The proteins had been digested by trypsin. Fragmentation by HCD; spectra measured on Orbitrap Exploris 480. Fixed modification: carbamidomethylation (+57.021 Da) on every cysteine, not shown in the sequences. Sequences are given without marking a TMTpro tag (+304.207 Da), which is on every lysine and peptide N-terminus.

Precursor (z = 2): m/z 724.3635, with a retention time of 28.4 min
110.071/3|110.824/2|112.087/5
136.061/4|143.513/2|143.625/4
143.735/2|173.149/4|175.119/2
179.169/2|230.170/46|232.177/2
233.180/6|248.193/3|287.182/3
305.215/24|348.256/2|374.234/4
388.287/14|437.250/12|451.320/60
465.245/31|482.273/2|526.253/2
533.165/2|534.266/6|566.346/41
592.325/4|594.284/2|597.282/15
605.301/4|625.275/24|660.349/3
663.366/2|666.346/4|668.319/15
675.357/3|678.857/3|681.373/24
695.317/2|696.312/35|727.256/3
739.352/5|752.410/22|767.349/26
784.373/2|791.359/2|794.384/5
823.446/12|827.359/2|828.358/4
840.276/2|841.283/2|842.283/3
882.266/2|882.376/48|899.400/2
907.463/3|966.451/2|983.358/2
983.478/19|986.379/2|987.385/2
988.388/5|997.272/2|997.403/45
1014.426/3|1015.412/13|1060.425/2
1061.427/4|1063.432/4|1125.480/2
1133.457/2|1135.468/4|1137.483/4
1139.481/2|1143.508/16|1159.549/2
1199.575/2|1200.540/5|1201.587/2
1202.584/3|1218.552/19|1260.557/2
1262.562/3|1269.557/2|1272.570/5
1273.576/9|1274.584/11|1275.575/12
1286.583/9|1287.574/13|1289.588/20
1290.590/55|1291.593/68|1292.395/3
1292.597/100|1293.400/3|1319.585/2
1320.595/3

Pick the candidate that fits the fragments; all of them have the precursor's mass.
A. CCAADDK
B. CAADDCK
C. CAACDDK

A
Match counts for b and y ions: 12 for A, 4 for B and 8 for C.

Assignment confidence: very strong
Fragment annotation:
| m/z | ion |
|---|---|
| 451.320 | y1 |
| 882.376 | b5 |
| 997.403 | b6 |
| 566.346 | y2 |
| 696.312 | b3 |
| 465.245 | b1 |
| 767.349 | b4 |
| 305.215 | tag ion |
| 681.373 | y3 |
| 625.275 | b2 |
| 752.410 | y4 |
| 983.478 | y6 |
| 668.319 | a3 |
| 597.282 | a2 |
| 437.250 | a1 |
| 823.446 | y5 |
| 739.352 | a4 |
| 966.451 | y6-NH3 |
| 663.366 | y3-H2O |